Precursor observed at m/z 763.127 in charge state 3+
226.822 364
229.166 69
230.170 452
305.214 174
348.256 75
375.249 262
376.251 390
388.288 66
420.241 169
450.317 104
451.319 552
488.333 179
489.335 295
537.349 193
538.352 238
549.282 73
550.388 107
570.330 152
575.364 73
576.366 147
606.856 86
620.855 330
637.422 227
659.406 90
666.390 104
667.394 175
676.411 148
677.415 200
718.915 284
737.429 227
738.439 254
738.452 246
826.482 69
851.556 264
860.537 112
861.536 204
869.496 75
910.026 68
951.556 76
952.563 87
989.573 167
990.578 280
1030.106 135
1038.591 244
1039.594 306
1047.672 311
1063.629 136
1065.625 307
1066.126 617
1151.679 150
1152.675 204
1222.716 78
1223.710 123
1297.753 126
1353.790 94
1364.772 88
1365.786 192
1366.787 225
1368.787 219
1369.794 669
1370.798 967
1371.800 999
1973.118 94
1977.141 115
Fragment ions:
| m/z | ion |
|---|---|
| 451.32 | y(1) |
| 550.39 | y(2) |
| 637.42 | y(3) |
| 851.56 | y(5) |
| 1047.67 | y(7) |
| 420.24 | b(1) |
| 549.28 | b(2) |
| 570.33 | b(5)++ |
| 620.86 | b(6)++ |
| 718.92 | b(8)++ |
| 869.50 | b(11)++ |
| 861.54 | y(11)-NH3++ |
| 910.03 | b(12)-H2O++ |
| 305.21 | intact tag |
Suggested sequence: (+304.21)-DETGK(+304.21)TPVLTSVK(+304.21) (99%)
Theoretical neutral mass: 2286.3616 Da
Bond coverage: 8 of 12
Precursor neutral mass: 2286.359 Da

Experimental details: The peptides result from digestion with trypsin. Recorded on Orbitrap Fusion Lumos.